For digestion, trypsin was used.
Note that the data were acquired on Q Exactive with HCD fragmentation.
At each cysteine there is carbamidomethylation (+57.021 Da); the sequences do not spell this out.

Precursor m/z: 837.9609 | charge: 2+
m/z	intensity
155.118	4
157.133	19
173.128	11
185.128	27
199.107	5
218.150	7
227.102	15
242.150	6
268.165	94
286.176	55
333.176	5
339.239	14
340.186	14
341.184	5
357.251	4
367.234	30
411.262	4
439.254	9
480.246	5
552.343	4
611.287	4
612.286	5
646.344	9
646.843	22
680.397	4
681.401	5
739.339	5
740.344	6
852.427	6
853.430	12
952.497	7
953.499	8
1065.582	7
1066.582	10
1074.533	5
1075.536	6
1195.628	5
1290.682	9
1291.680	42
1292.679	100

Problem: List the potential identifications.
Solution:
1) ALTVPELVLQMFDAK, almost certain, 99%

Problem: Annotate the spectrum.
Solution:
| m/z | ion |
|---|---|
| 218.150 | y2 |
| 333.176 | y3 |
| 480.246 | y4 |
| 611.287 | y5 |
| 739.339 | y6 |
| 852.427 | y7 |
| 1290.682 | y11 |
| 185.128 | b2 |
| 286.176 | b3 |
| 268.165 | b3-18 |
| 367.234 | b4-18 |
| 157.133 | a2 |
| 199.107 | int(PE-28) |
| 227.102 | int(PE) |
| 242.150 | int(LQ) |
| 340.186 | int(PEL) |
| 411.262 | int(LTVP) |
| 439.254 | int(VPEL) |
| 552.343 | int(PELVL) |
| 680.397 | int(PELVLQ) |

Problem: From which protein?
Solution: Tubulin beta chain (PSYICH_LOCUS1934, A0A9P0G891), residues 283 to 297.

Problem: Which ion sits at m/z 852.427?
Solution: The ion y7 gives the peak at m/z 852.427; it corresponds to the last 7 residues (LQMFDAK), charge 1+.

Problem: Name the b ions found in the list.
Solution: b2 and b3.